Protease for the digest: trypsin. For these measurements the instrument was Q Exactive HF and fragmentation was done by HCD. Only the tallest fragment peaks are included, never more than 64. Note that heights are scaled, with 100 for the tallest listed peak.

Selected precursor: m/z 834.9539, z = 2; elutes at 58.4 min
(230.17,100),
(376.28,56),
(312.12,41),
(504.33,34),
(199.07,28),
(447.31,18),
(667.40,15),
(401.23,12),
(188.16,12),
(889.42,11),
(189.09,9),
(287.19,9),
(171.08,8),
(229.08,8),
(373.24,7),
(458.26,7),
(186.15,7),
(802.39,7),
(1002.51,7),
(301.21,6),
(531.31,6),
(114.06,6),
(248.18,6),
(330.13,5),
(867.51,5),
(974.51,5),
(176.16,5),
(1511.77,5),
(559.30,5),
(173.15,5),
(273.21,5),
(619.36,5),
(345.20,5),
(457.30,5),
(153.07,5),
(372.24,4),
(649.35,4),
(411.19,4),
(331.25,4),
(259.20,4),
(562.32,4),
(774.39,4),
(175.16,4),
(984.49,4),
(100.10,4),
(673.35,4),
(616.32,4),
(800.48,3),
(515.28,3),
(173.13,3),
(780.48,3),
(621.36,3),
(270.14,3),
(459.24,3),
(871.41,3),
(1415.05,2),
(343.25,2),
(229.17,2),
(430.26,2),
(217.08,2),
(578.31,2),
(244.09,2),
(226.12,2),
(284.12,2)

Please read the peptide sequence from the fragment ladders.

The uncharged mass of the precursor at m/z 834.9539 (2+) is 1667.893 Da.

y series read C-terminus first; origin at water plus a proton (19.018):
y1 376.28: +357.26 = K(+229.16)
y2 447.31: +71.03 = A
y3 504.33: +57.02 = G
y4 667.40: +163.07 = Y
y5 780.48: +113.08 = L/I
y6 867.51: +87.03 = S
End of the y ladder to MH+: 801.39 = residues not identified by this step

b ions read from the N-terminal end; the starting point is a proton (1.007):
b1 287.19: +286.18 = G with the terminal +229.16
b2 401.23: +114.04 = N
b3 458.26: +57.03 = G
b4 559.30: +101.04 = T
b5 616.32: +57.02 = G
b6 673.35: +57.03 = G
b7 802.39: +129.04 = E
b8 889.42: +87.03 = S
b9 1002.51: +113.09 = L/I

With a calculated mass of 1667.888 Da, [TMT6plex]-GNGTGGESIYGAK[TMT6plex] is the matched peptide. Telling L from I takes more than these masses.

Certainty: almost certain
Explained peaks:
  230.17 tag ion
  244.09 int. GGE
  259.20 a1
  287.19 b1
  373.24 a2
  376.28 y1
  401.23 b2
  430.26 a3
  447.31 y2
  458.26 b3
  504.33 y3
  531.31 a4
  559.30 b4
  616.32 b5
  667.40 y4
  673.35 b6
  774.39 a7
  780.48 y5
  802.39 b7
  867.51 y6
  871.41 b8-H2O
  889.42 b8
  974.51 a9
  984.49 b9-H2O
  1002.51 b9